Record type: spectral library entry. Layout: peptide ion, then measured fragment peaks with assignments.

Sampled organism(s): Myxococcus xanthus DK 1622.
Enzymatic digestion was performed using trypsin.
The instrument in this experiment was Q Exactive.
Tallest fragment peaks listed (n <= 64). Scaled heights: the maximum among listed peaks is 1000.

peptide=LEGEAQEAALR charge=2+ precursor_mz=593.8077
86.097 Th / 1000 "immonium L/I"
944.480 Th / 938 "y9"
215.139 Th / 773 "a2"
332.146 Th / 468
243.134 Th / 448 "b2"
227.103 Th / 417
758.415 Th / 404 "y7"
110.072 Th / 296
566.378 Th / 257
559.320 Th / 217 "y5"
687.378 Th / 214 "y6"
129.102 Th / 214
175.119 Th / 205 "y1"
199.108 Th / 192
430.279 Th / 183 "y4"
102.055 Th / 155 "immonium E"
223.156 Th / 155
1073.523 Th / 152 "y10"
556.345 Th / 149
355.070 Th / 145
251.150 Th / 125
261.158 Th / 123
300.155 Th / 122 "b3"
854.515 Th / 110
84.082 Th / 107
187.072 Th / 107 "int EG"
136.076 Th / 107
157.133 Th / 100
836.508 Th / 98
147.113 Th / 95
359.240 Th / 92 "y3"
234.146 Th / 86
84.045 Th / 84 "immonium E-18"
753.463 Th / 83
285.008 Th / 79
887.460 Th / 77 "y8"
101.072 Th / 71 "immonium Q"
258.109 Th / 71 "int QE"
217.082 Th / 70
314.135 Th / 66
288.202 Th / 65 "y2"
197.129 Th / 64
200.104 Th / 59 "int AQ"
120.081 Th / 58
303.177 Th / 57
875.420 Th / 55
485.307 Th / 53
316.114 Th / 53 "int EGE"
159.077 Th / 53 "int EG-28"
143.082 Th / 52 "int AA"
369.141 Th / 52
284.161 Th / 52
332.192 Th / 52
299.062 Th / 52
130.050 Th / 51
239.095 Th / 51
935.430 Th / 49
298.104 Th / 48 "int EGE-18"
226.119 Th / 47
740.301 Th / 46
143.118 Th / 45
670.350 Th / 45 "y6-17"
272.123 Th / 44 "int EAA"
429.199 Th / 44 "b4"
ID confidence: very strong, 99%

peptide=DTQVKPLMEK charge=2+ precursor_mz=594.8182
129.102 Th / 1000 "y1-18"
101.071 Th / 927 "immonium Q"
617.332 Th / 812 "y5"
147.113 Th / 785 "y1"
84.081 Th / 635 "immonium K-17"
327.129 Th / 462 "b3-18"
199.071 Th / 447 "b2-18"
745.426 Th / 425 "y6"
130.086 Th / 415 "y1-17"
189.087 Th / 415 "a2"
345.140 Th / 403 "b3"
234.145 Th / 386
261.160 Th / 341
258.145 Th / 312 "y2-18"
844.497 Th / 311 "y7"
86.097 Th / 308 "immonium L/I"
478.272 Th / 303 "y8-17(2+)"
84.045 Th / 291 "immonium E-18"
217.082 Th / 258 "b2"
144.065 Th / 246
599.322 Th / 222 "y5-18"
333.214 Th / 215
276.155 Th / 202 "y2"
407.196 Th / 199 "y3"
495.262 Th / 179
444.208 Th / 171 "b4"
104.053 Th / 165 "immonium M"
477.775 Th / 164 "y8-18(2+)"
537.306 Th / 156 "y9(2+)"
211.144 Th / 149 "int PL"
136.076 Th / 149
471.227 Th / 144 "int PLME"
102.056 Th / 142 "immonium E"
233.165 Th / 137
470.282 Th / 134 "int KPLM"
216.098 Th / 132
368.155 Th / 131
342.184 Th / 130 "int PLM"
263.139 Th / 127
230.113 Th / 123 "int TQ"
396.195 Th / 122
120.081 Th / 103
585.816 Th / 97 "parent-18(2+)"
129.066 Th / 93
361.231 Th / 93
240.135 Th / 91
240.098 Th / 90
586.308 Th / 88 "parent-17(2+)"
175.119 Th / 88
199.181 Th / 85
972.551 Th / 85 "y8"
955.527 Th / 84 "y8-17"
782.435 Th / 83 "b7"
826.456 Th / 83
110.072 Th / 81
197.129 Th / 81
520.281 Th / 80 "y4"
523.292 Th / 80
228.171 Th / 74 "int VK"
88.040 Th / 73 "a1"
216.134 Th / 71
200.139 Th / 71
339.240 Th / 70 "int KPL"
181.097 Th / 69
ID confidence: very strong, 99%

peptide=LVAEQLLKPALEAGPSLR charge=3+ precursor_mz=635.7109
1010.563 Th / 1000 "y10"
185.165 Th / 961 "a2"
213.160 Th / 469 "b2"
329.146 Th / 329 "int AEQ"
600.348 Th / 320 "y6"
846.987 Th / 268 "y16(2+)"
529.310 Th / 236 "y5"
442.230 Th / 212 "int AEQL"
175.119 Th / 197 "y1"
729.388 Th / 179 "y7"
1138.660 Th / 175 "y11"
136.076 Th / 156
842.479 Th / 138 "y8"
201.087 Th / 138 "int AE"
1057.508 Th / 136
284.196 Th / 132 "b3"
608.314 Th / 126
169.097 Th / 119 "int PA"
569.835 Th / 116 "y11(2+)"
555.315 Th / 104
242.186 Th / 103 "int LK"
655.411 Th / 101
752.436 Th / 100
472.289 Th / 92 "y4"
147.113 Th / 87
258.109 Th / 84 "int EQ"
201.123 Th / 81 "int SL"
173.092 Th / 81 "int AE-28"
215.139 Th / 80 "int LE-28"
505.784 Th / 77 "y10(2+)"
267.115 Th / 74
242.150 Th / 74 "int QL"
159.092 Th / 73
1251.750 Th / 72 "y12"
187.144 Th / 72
871.445 Th / 70
282.181 Th / 68 "int PAL"
199.180 Th / 68 "int LL-28"
414.235 Th / 66
355.233 Th / 66 "int QLL"
171.113 Th / 65 "int VA"
976.519 Th / 65
141.103 Th / 64 "int PA-28"
913.505 Th / 62 "y9"
169.134 Th / 61
353.181 Th / 61 "int EQL-18"
371.192 Th / 59 "int EQL"
746.944 Th / 59 "y14(2+)"
841.482 Th / 59
738.438 Th / 57 "y14-17(2+)"
300.156 Th / 56 "int VAE"
155.082 Th / 56 "int GP"
811.468 Th / 56 "y15(2+)"
375.235 Th / 54 "y3"
243.134 Th / 54 "int LE"
233.131 Th / 53
236.647 Th / 51 "y4(2+)"
411.222 Th / 51 "int PALE"
823.418 Th / 51
541.301 Th / 51 "b5"
227.177 Th / 50 "int LL"
328.210 Th / 50
187.071 Th / 49
143.118 Th / 49 "int VA-28"
ID confidence: very strong, 99%

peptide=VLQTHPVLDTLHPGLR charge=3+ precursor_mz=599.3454
442.277 Th / 1000 "y4"
207.113 Th / 658
129.103 Th / 390
312.178 Th / 351
185.165 Th / 328 "a2"
1217.699 Th / 328 "b11"
579.335 Th / 319 "b5"
175.119 Th / 274 "y1"
169.134 Th / 226 "int PV-28"
197.129 Th / 213 "int PV"
609.356 Th / 213 "b11(2+)"
964.475 Th / 199
835.436 Th / 181
235.106 Th / 165
136.076 Th / 161
1021.582 Th / 159 "y9"
425.244 Th / 156 "b4-17"
698.324 Th / 154
290.172 Th / 152 "b5(2+)"
239.114 Th / 146 "int TH"
569.279 Th / 136
775.407 Th / 129
908.495 Th / 125 "y8"
793.468 Th / 121 "y7"
668.879 Th / 112 "b12-18(2+)"
186.124 Th / 105
213.160 Th / 103 "b2"
617.361 Th / 102
677.882 Th / 96 "b12(2+)"
783.927 Th / 96 "y14-17(2+)"
551.335 Th / 90 "a5"
829.361 Th / 90
242.150 Th / 82 "int LQ"
561.321 Th / 78 "b5-18"
345.223 Th / 77 "y3"
147.113 Th / 75
746.414 Th / 74 "b14-17(2+)"
187.144 Th / 73
398.249 Th / 73
217.137 Th / 72
1003.560 Th / 69 "b9"
169.097 Th / 69
215.139 Th / 67
341.219 Th / 66 "b3"
674.358 Th / 65
748.410 Th / 65
966.565 Th / 61
511.298 Th / 60 "y9(2+)"
702.381 Th / 60
1086.597 Th / 57 "b10-18"
498.239 Th / 57
1104.602 Th / 57 "b10"
199.144 Th / 56
692.419 Th / 56 "y6"
776.435 Th / 55 "y7-17"
448.267 Th / 55
141.102 Th / 51
212.103 Th / 51
130.086 Th / 51
185.129 Th / 50
522.955 Th / 50
765.382 Th / 50
397.242 Th / 50 "y7(2+)"
728.404 Th / 50 "y13(2+)"
ID confidence: very strong, 99%

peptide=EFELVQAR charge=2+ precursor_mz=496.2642
231.113 Th / 1000
473.284 Th / 945 "y4"
86.097 Th / 937 "immonium L/I"
374.215 Th / 803 "y3"
102.055 Th / 792 "a1"
249.123 Th / 783 "a2"
120.081 Th / 680 "immonium F"
586.368 Th / 680 "y5"
715.410 Th / 621 "y6"
175.119 Th / 467 "y1"
259.108 Th / 451 "b2-18"
388.150 Th / 378 "b3-18"
72.082 Th / 324 "immonium V"
246.156 Th / 279 "y2"
84.045 Th / 267 "immonium E-18"
136.076 Th / 259
267.117 Th / 231
104.053 Th / 218
277.118 Th / 186 "b2"
70.066 Th / 175
129.103 Th / 161
357.186 Th / 144 "y3-17"
697.397 Th / 129 "y6-18"
697.305 Th / 113
84.081 Th / 107
101.071 Th / 105 "immonium Q"
158.092 Th / 90 "y1-17"
197.128 Th / 89
186.091 Th / 79
185.166 Th / 77 "int LV-28"
243.133 Th / 76 "int EL"
222.095 Th / 76
74.061 Th / 76
215.140 Th / 75 "int EL-28"
147.113 Th / 74
228.133 Th / 66 "int VQ"
406.158 Th / 64 "b3"
229.130 Th / 64 "y2-17"
607.318 Th / 61
360.154 Th / 60
130.065 Th / 60
568.252 Th / 59
129.066 Th / 55
90.056 Th / 54
860.353 Th / 54
340.162 Th / 52
339.177 Th / 47
115.087 Th / 46
356.204 Th / 45 "y3-18"
132.081 Th / 42
183.113 Th / 42
133.061 Th / 40
322.187 Th / 39
147.076 Th / 39
237.145 Th / 38 "y4(2+)"
354.240 Th / 37
341.219 Th / 35 "int LVQ"
130.086 Th / 35
257.161 Th / 33
110.071 Th / 23
204.102 Th / 22
192.102 Th / 22
501.236 Th / 22 "b4-18"
213.160 Th / 22 "int LV"
ID confidence: very strong, 99%

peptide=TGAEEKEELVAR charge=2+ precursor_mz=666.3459
716.395 Th / 1000 "y6"
844.490 Th / 771 "y7"
159.077 Th / 664 "b2"
230.114 Th / 564 "b3"
175.119 Th / 552 "y1"
973.533 Th / 544 "y8"
657.335 Th / 473 "parent-18(2+)"
615.817 Th / 459 "y11(2+)"
129.103 Th / 404
246.156 Th / 340 "y2"
587.340 Th / 326
359.156 Th / 323 "b4"
542.787 Th / 278 "y9-18(2+)"
458.308 Th / 271 "y4"
1102.586 Th / 217
587.809 Th / 212
345.226 Th / 201 "y3"
240.135 Th / 197 "int EK-18"
488.197 Th / 188 "b5"
259.093 Th / 184 "int EE"
201.087 Th / 171 "int AE"
551.792 Th / 167 "y9(2+)"
341.145 Th / 156 "b4-18"
258.109 Th / 122 "int GAE"
422.748 Th / 120 "y7(2+)"
331.162 Th / 118 "a4"
644.325 Th / 110
296.123 Th / 108
102.056 Th / 107 "immonium E"
478.262 Th / 107 "y8-18(2+)"
258.146 Th / 105 "int EK"
185.092 Th / 102
212.102 Th / 102 "b3-18"
955.521 Th / 101 "y8-18"
874.380 Th / 100 "b8"
1103.573 Th / 93
330.130 Th / 58 "int AEE"
588.352 Th / 55
158.093 Th / 55 "y1-17"
727.328 Th / 54 "b7-18"
229.131 Th / 53 "y2-17"
601.813 Th / 50
388.190 Th / 50
487.269 Th / 50 "y8(2+)"
276.157 Th / 49
261.161 Th / 48
110.072 Th / 47
987.459 Th / 47 "b9"
622.329 Th / 46
299.170 Th / 46
136.076 Th / 44
698.383 Th / 43 "y6-18"
129.066 Th / 39 "int GA"
277.157 Th / 39
387.190 Th / 39 "int EEK"
257.125 Th / 39
470.188 Th / 38 "b5-18"
131.081 Th / 38 "a2"
147.113 Th / 38
552.284 Th / 36
443.180 Th / 35
234.168 Th / 35
372.179 Th / 35 "int EEL"
228.135 Th / 34
ID confidence: very strong, 99%